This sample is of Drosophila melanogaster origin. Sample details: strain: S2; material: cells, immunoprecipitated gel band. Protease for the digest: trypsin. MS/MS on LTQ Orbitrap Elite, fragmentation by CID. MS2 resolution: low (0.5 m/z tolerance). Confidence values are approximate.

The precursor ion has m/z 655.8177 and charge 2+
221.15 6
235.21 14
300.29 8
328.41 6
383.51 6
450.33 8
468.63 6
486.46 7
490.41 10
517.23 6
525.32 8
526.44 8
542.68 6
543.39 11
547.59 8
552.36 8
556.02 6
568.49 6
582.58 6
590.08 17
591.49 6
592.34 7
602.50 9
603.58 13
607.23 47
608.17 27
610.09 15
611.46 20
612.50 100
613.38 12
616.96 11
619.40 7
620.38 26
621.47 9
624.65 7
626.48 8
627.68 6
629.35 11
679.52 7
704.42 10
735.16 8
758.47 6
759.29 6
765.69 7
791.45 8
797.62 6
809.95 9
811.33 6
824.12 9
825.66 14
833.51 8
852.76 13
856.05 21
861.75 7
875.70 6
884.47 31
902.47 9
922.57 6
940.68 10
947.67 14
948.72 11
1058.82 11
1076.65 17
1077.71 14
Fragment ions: b(5) = 607.23; y(9) = 1076.65; b(2) = 235.21; y(8) = 947.67; y(9) isotope = 1077.71; y(8) isotope = 948.72; y(6) = 704.42; y(4) = 490.41; b(8)-H2O = 902.47; y(7) = 833.51; a(4) = 450.33; y(5) = 591.49
Proposed peptide: PHENELTVSER
Assignment confidence: almost certain, 99%
PTMs: none
Chemical formula: C54H87N17O21
Precursor mass error: -4.1 ppm
Bond coverage: 6 of 10
Protein: Period circadian protein (per, P07663)
Taxon: Drosophila melanogaster
Precursor neutral mass: 1309.621 Da
Order not shown by the fragments: P1-H2, V8-R11